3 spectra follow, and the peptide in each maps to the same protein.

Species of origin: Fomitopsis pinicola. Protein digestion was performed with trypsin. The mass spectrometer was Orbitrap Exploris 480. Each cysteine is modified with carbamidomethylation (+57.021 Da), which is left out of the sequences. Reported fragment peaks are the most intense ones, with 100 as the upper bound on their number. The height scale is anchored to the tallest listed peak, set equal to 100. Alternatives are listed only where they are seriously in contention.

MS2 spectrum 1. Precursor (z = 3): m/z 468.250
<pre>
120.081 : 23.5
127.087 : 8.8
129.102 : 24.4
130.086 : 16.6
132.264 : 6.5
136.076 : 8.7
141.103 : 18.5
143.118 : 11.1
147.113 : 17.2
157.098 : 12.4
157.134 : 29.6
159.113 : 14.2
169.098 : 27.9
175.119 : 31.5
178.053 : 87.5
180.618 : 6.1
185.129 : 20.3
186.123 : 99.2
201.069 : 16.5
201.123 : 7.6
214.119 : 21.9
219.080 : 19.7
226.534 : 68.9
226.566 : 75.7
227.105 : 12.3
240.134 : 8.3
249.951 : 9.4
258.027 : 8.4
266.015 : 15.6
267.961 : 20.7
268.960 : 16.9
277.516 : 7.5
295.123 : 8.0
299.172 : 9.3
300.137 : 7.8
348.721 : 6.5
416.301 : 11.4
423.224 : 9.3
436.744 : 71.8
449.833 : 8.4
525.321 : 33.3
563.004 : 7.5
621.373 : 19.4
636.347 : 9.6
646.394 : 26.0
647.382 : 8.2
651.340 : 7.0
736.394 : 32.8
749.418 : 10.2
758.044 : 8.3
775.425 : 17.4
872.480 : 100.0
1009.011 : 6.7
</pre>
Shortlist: {"NVMSVPETELKR": "near certain"}
Peak annotations: y1 = 175.119, a2 = 186.123, b2 = 214.119, y3 = 416.301, y7++ = 436.744, y11-NH3++ = 636.347, y5 = 646.394, y6 = 775.425, y7 = 872.480

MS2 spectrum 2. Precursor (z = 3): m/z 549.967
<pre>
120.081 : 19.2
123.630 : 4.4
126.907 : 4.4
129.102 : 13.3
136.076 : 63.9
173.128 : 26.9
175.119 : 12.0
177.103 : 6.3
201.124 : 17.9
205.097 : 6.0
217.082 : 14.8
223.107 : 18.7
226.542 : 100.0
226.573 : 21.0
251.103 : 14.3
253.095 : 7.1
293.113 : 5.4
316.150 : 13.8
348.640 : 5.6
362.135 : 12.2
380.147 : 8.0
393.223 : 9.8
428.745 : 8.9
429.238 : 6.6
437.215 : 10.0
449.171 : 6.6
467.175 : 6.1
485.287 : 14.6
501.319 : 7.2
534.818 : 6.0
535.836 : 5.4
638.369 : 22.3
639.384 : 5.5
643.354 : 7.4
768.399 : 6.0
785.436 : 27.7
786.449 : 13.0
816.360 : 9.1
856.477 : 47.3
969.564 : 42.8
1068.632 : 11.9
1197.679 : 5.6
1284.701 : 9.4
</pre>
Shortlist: {"ISYSEVIAFHNIVR": "near certain"}
Peak annotations: immonium F = 120.081, immonium Y = 136.076, a2 = 173.128, y1 = 175.119, b2 = 201.124, int. SE = 217.082, int. SY-CO = 223.107, int. SY = 251.103, int. SEV = 316.150, int. YSE-H2O = 362.135, int. YSE = 380.147, y6++ = 393.223, y7++ = 428.745, int. SYSE = 467.175, y8++ = 485.287, y4 = 501.319, y9++ = 534.818, y5 = 638.369, y6 = 785.436, y7 = 856.477, y8 = 969.564, y9 = 1068.632, y10 = 1197.679, y11 = 1284.701

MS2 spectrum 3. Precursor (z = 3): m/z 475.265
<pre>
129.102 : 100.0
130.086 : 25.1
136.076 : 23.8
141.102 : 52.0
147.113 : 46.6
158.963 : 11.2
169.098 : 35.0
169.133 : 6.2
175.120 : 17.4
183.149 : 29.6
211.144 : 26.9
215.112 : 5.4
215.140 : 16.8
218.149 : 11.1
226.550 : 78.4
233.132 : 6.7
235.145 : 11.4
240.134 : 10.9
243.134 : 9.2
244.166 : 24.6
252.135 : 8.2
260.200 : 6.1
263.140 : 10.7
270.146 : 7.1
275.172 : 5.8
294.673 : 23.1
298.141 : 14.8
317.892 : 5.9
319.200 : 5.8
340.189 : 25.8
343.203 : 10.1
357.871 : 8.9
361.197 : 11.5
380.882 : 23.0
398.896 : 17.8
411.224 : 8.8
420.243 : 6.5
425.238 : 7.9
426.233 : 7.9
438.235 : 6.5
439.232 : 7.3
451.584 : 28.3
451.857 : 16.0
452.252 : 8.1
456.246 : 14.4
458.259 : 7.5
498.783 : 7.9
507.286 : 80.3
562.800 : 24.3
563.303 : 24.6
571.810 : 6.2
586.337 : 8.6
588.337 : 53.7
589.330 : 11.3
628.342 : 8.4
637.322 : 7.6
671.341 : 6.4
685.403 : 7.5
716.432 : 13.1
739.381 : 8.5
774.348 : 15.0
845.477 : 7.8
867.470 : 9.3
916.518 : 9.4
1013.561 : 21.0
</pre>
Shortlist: {"APLEPAEKPATTAK": "near certain"}
Peak annotations: y1-H2O = 129.102, y1-NH3 = 130.086, a2 = 141.102, y1 = 147.113, b2 = 169.098, y2 = 218.149, int. PAT-H2O = 252.135, int. PAT = 270.146, y6++ = 294.673, int. EPA = 298.141, y3 = 319.200, int. PLE = 340.189, b4 = 411.224, y4 = 420.243, int. PAEK = 426.233, y13+++ = 451.584, b9-H2O++ = 458.259, y10++ = 507.286, y11-H2O++ = 562.800, y11-NH3++ = 563.303, y11++ = 571.810, y6 = 588.337, y12++ = 628.342, int. PLEPAE = 637.322, y7 = 716.432, y8 = 845.477, y9 = 916.518, y10 = 1013.561

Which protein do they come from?
Mitochondrial aspartate-glutamate transporter AGC1 (FOMPIDRAFT_1022455, S8FQH4, Fomitopsis schrenkii).

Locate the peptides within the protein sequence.
NVMSVPETELKR (38-49), ISYSEVIAFHNIVR (250-263), APLEPAEKPATTAK (338-351).

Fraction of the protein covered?
6% of the sequence (40 out of 684 residues).